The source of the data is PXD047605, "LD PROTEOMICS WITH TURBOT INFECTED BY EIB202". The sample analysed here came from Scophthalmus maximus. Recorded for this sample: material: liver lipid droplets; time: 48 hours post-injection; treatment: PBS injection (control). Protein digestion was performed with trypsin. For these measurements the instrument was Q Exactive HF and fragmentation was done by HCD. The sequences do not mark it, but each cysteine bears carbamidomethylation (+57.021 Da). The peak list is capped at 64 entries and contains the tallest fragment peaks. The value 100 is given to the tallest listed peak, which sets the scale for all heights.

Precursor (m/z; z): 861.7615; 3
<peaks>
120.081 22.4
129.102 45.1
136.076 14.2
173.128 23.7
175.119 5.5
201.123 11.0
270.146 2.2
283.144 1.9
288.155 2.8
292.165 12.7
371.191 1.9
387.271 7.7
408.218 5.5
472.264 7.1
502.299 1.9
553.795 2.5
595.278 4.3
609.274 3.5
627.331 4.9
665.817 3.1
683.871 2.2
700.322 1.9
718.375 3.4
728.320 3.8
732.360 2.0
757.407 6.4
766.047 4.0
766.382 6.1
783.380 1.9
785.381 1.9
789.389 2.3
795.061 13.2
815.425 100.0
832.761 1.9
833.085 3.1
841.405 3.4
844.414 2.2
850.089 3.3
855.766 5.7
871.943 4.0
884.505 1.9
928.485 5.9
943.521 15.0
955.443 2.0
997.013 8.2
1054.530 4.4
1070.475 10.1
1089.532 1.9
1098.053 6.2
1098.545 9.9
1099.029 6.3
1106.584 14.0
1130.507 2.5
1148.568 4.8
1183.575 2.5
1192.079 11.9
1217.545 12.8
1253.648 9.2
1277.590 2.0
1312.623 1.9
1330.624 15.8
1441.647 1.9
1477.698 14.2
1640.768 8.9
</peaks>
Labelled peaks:
175.12 → y1+
387.27 → y3+
502.30 → y4+
718.38 → y6+
815.43 → y7+
408.22 → y7++
943.52 → y8+
472.26 → y8++
1106.58 → y9+
553.80 → y9++
1253.65 → y10+
627.33 → y10++
683.87 → y11++
757.41 → y12++
871.94 → y14++
928.49 → y15++
997.01 → y16++
1054.53 → y17++
1148.57 → y19++
766.05 → y19+++
1192.08 → y20++
795.06 → y20+++
201.12 → b2+
288.16 → b3+
728.32 → b7+
841.41 → b8+
955.44 → b9+
1070.48 → b10+
1217.55 → b11+
609.27 → b11++
1330.62 → b12+
665.82 → b12++
1477.70 → b13+
1640.77 → b14+
1089.53 → y18-NH3++
1183.58 → y20-NH3++
270.15 → b3-H2O+
371.19 → b4-H2O+
1312.62 → b12-H2O+
173.13 → a2+
700.32 → a7+
855.77 → p-H2O+++
292.17 → int(YK)
120.08 → immonium F
136.08 → immonium Y
766.38 → y19+++ isotope
Candidate sequences:
1. SLSTSDHLNDFLFYKPSEDVLR (99%)
PTMs: none | Mass error: -1.0 ppm | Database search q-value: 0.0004 | Neutral mass: 2582.263 Da | Peptide ends: one end was not made by the enzyme | Order not shown by the fragments: S1-L2, T4-S5, S17-E18, V20-L21